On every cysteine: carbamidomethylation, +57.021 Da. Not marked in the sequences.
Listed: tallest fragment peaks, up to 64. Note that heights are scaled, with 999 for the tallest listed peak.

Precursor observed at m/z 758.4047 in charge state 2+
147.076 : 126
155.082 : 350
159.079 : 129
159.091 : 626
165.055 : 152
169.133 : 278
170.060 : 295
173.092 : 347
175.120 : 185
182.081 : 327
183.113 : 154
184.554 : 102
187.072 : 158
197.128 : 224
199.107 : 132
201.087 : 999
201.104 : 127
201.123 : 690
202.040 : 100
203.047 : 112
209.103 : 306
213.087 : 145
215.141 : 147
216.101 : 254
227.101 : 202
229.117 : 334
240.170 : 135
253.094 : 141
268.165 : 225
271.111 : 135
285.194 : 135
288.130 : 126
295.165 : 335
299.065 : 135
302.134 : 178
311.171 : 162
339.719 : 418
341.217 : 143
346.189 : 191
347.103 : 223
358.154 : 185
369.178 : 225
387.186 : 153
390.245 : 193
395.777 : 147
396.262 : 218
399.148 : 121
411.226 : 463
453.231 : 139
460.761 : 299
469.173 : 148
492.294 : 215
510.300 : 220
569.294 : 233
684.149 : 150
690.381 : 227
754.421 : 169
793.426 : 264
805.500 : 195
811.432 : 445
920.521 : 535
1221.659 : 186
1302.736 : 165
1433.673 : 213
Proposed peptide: AETPGIKNPVVDLY (75%)
Observed mass: 1514.795 Da
Annotation: 173.092 -> a2+; 182.081 -> y1+; 201.087 -> b2+; 268.165 -> int(PGI); 295.165 -> y2+; 302.134 -> b3+; 311.171 -> int(NPV); 396.262 -> int(PGIK); 411.226 -> int(PVVD); 510.300 -> int(PGIKN); 569.294 -> b6+; 793.426 -> b8-H2O+; 811.432 -> b8+; 1221.659 -> b12+

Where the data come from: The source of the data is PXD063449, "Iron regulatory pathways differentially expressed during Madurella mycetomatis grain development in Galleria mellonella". Organism: Madurella mycetomatis. Sample details: strain: MM55; material: mycelia; treatment: iron limitation; time: 7 days; medium: iron-deplete yeast nitrogen base with glucose and glutamine, pH 6.5; extract: SDS lysate, FASP tryptic digest. Digestion of the proteins employed trypsin. Data were collected with HCD fragmentation on Q Exactive.